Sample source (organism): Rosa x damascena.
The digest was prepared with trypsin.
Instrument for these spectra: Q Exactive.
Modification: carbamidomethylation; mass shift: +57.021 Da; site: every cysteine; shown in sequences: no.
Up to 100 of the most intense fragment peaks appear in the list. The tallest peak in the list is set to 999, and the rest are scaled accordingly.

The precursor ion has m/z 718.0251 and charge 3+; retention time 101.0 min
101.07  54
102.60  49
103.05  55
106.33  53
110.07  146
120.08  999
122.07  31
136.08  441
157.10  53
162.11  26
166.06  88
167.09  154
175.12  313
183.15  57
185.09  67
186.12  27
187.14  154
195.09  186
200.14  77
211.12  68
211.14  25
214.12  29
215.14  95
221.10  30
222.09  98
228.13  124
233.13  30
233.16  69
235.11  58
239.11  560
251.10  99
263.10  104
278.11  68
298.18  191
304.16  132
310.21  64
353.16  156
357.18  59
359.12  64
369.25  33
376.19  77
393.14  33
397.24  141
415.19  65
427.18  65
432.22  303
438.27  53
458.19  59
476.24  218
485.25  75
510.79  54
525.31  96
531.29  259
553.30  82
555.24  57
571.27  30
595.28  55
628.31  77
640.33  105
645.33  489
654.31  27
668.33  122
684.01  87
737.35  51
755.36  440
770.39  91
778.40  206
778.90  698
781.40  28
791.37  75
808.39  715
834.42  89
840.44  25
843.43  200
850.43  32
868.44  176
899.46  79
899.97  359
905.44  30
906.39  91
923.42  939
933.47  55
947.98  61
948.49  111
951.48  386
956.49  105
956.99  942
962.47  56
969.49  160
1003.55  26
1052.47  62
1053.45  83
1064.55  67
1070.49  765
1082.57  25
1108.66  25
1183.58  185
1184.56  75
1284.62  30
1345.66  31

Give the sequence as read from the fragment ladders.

For precursor m/z 718.0251 and charge 3+: neutral mass 2151.053 Da.

y ions in order from the C-terminus, measured from water plus a proton (19.018):
y1 175.12: +156.10 = R
y2 304.16: +129.04 = E
y3 432.22: +128.06 = Q
y4 531.29: +99.07 = V
y5 645.33: +114.04 = N
y6 808.39: +163.06 = Y
y7 923.42: +115.03 = D
y8 1070.49: +147.07 = F
y9 1183.58: +113.09 = L/I
y10 1284.62: +101.04 = T
What is left from the last y ion to MH+: 867.44 = a stretch that the mass alone does not identify

b series, N-terminal residue first, counted from a proton (1.007):
b2 185.09: +184.08 = possibly P + S
b3 298.18: +113.09 = L/I
b4 397.24: +99.06 = V
b5 525.31: +128.07 = Q
b6 640.33: +115.02 = D
b7 755.36: +115.03 = D
b8 868.44: +113.08 = L/I
b9 969.49: +101.05 = T
b10 1082.57: +113.08 = L/I

These steps get as far as [184.08]LVQDDLTLFDYNVQER, leaving the gaps open. L = Leu or Ile.

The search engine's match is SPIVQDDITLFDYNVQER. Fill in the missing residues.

Gap 184.08 -> SP (184.085)
The peptide's calculated mass is 2151.048 Da.

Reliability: 99%
Fragment ions: [(175.12, "y1"), (304.16, "y2"), (432.22, "y3"), (531.29, "y4"), (645.33, "y5"), (808.39, "y6"), (923.42, "y7"), (1070.49, "y8"), (1183.58, "y9"), (1284.62, "y10"), (185.09, "b2"), (298.18, "b3"), (397.24, "b4"), (525.31, "b5"), (640.33, "b6"), (755.36, "b7"), (868.44, "b8"), (969.49, "b9"), (1082.57, "b10"), (415.19, "y3-17"), (628.31, "y5-17"), (791.37, "y6-17"), (906.39, "y7-17"), (737.35, "b7-18"), (850.43, "b8-18"), (951.48, "b9-18"), (157.10, "a2"), (369.25, "a4"), (840.44, "a8"), (183.15, "int. PI-28"), (186.12, "int. NV-28"), (187.14, "int. IT-28"), (200.14, "int. VQ-28"), (211.14, "int. PI"), (214.12, "int. NV"), (215.14, "int. IT"), (228.13, "int. VQ"), (235.11, "int. FD-28"), (263.10, "int. FD"), (278.11, "int. YN"), (310.21, "int. PIV"), (357.18, "int. VQE"), (359.12, "int. QDD"), (376.19, "int. LFD"), (393.14, "int. DYN"), (438.27, "int. PIVQ"), (458.19, "int. VQDD"), (553.30, "int. PIVQD"), (668.33, "int. PIVQDD"), (101.07, "immonium Q"), (120.08, "immonium F"), (136.08, "immonium Y")]